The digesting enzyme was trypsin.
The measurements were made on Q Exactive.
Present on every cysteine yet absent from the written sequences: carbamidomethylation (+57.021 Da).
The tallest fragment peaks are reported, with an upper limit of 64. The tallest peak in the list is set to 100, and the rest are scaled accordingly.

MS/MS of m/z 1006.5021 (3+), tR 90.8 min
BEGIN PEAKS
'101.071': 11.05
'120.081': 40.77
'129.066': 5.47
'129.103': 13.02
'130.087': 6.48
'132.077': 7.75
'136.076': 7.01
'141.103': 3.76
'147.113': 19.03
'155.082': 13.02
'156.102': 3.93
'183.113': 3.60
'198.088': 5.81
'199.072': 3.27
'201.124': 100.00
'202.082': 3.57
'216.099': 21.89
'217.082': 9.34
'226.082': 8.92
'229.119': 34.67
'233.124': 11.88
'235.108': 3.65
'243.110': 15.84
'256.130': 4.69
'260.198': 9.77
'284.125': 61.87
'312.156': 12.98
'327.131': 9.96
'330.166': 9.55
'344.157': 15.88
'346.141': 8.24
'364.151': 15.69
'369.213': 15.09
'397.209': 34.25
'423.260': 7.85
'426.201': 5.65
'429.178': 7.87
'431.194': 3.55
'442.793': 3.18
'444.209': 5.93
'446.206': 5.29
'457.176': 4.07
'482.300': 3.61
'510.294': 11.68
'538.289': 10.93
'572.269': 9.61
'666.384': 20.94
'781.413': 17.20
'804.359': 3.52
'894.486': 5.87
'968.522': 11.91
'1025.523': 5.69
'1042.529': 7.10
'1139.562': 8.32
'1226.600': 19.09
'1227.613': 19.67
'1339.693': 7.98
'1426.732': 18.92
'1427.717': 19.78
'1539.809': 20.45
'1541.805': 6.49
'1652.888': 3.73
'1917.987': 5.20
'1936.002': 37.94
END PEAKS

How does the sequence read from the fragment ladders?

Precursor: m/z 1006.5021; charge: 3+; neutral mass: 3016.484 Da.

y ladder, starting at 19.018 for water plus a proton, read from the C-terminus:
y1 147.113: +128.095 = K
y2 260.198: +113.085 = L/I
y3 423.260: +163.062 = Y
y4 538.289: +115.029 = D
y5 666.384: +128.095 = K
y6 781.413: +115.029 = D
y7 894.486: +113.073 = L/I
y8 1025.523: +131.037 = M
y9 1139.562: +114.039 = N
y10 1226.600: +87.038 = S
y11 1339.693: +113.093 = L/I
y12 1426.732: +87.039 = S
y13 1539.809: +113.077 = L/I
y14 1652.888: +113.079 = L/I
y? 1936.002: +283.114 = a gap (could be P + W, in either order)
Remainder from the last y ion to MH+: 1081.49 = unidentified residues

b series read N-terminus first; origin at a proton (1.007):
b2 229.119: +228.112 = a gap (could be D + L/I, or E + V, or M + P, in either order)
b3 330.166: +101.047 = T
b4 444.209: +114.043 = N
b5 572.269: +128.060 = Q

The complement of y 1936.002 lies 510.23 from b 572.269: unidentified residues

What the steps support is (228.112 Da)TNQ(510.23 Da)(283.114 Da)LLSLSNMLDKDYLK; they leave the rest open. L is written for L/I.

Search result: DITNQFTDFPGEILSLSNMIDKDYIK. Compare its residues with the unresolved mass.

The gap of 228.112 is DI, calculated 228.111.
The gap of 510.23 is FTDF, calculated 510.211.
The gap of 283.114 is PGE, calculated 283.117.
The whole peptide comes to 3016.474 Da, against 3016.484 measured.

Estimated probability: 99%
Fragment matches:
- a2+, 201.12
- int. PGE, 284.13
- F immonium, 120.08
- y17+, 1936.00
- b2+, 229.12
- int. PGEI, 397.21
- int. TN, 216.10
- y5+, 666.38
- y13+, 1539.81
- y10+ iso1, 1227.61
- y10+, 1226.60
- y1+, 147.11
- y12+, 1426.73
- y6+, 781.41
- int. TNQ, 344.16
- int. NQ, 243.11
- int. FTD, 364.15
- y1-H2O+, 129.10
- int. PG, 155.08
- b3-H2O+, 312.16
- y17++, 968.52
- int. PGEIL, 510.29
- Q immonium, 101.07
- y4+, 538.29
- y2+, 260.20
- b5+, 572.27
- b3+, 330.17
- int. TD, 217.08
- y9+, 1139.56
- int. FTD-H2O, 346.14
- y11+, 1339.69
- y3+, 423.26
- Y immonium, 136.08
- y1-NH3+, 130.09
- b4+, 444.21
- y7+, 894.49
- int. TN-H2O, 198.09
- y8+, 1025.52
- b4-H2O+, 426.20
- int. LSNM, 446.21
- y17-H2O+, 1917.99
- y14+, 1652.89
- int. SN, 202.08
- int. FPGE, 431.19
- int. TD-H2O, 199.07